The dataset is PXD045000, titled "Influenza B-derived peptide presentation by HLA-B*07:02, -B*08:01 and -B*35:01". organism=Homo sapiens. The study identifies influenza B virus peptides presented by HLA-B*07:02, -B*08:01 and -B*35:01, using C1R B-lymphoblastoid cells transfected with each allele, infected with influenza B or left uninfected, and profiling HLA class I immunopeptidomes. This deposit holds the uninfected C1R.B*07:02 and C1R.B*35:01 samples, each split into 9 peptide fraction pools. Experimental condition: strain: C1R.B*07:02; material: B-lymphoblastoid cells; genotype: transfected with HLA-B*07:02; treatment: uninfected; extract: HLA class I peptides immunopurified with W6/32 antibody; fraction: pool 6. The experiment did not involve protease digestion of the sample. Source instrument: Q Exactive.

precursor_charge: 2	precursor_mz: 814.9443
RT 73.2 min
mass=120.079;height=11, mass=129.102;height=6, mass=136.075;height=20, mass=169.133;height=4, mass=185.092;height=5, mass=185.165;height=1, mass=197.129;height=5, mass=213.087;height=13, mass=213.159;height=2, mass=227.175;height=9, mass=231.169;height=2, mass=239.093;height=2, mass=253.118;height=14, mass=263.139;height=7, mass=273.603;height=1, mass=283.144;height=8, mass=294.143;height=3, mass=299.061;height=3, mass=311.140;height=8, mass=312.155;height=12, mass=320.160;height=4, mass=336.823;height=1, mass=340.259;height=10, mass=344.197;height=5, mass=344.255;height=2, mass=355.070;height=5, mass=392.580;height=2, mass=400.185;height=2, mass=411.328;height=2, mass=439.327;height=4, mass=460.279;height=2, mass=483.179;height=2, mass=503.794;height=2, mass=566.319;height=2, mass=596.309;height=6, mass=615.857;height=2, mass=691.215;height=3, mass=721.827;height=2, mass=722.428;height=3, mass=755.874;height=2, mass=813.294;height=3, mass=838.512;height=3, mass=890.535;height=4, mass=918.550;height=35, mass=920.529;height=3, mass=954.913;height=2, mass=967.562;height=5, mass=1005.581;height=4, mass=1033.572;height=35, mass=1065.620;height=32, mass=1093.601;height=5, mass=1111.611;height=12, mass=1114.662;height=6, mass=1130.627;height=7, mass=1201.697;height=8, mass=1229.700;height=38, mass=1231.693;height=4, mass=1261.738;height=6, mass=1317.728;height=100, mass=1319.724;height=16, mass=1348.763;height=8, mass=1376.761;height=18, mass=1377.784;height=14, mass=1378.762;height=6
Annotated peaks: {"253.118": "y(2) +YA", "400.185": "y(3) +F", "596.309": "y(5) +PV", "1317.728": "y(12)", "213.087": "b(2) +DP", "312.155": "b(3) +V", "1033.572": "b(10)", "1130.627": "b(11) +P", "1229.700": "b(12) +V", "1376.761": "b(13) +F", "294.143": "b(3)-H2O", "185.092": "a(2)", "1005.581": "a(10)", "1201.697": "a(12)", "1348.763": "a(13)", "169.133": "PV-CO internal", "197.129": "PV internal", "283.144": "FY-CO internal", "311.140": "FY internal", "344.197": "PVF internal", "120.079": "imm. F", "136.075": "imm. Y"}
Shortlist:
1. DPVPNGLRALPVFYA (fairly confident)
Modifications: none
Calculated mass: 1627.8722 Da
Mass error: +1.1 ppm
Neutral mass: 1627.874 Da
Order taken from the database: D1-P2, P4-L10, Y14-A15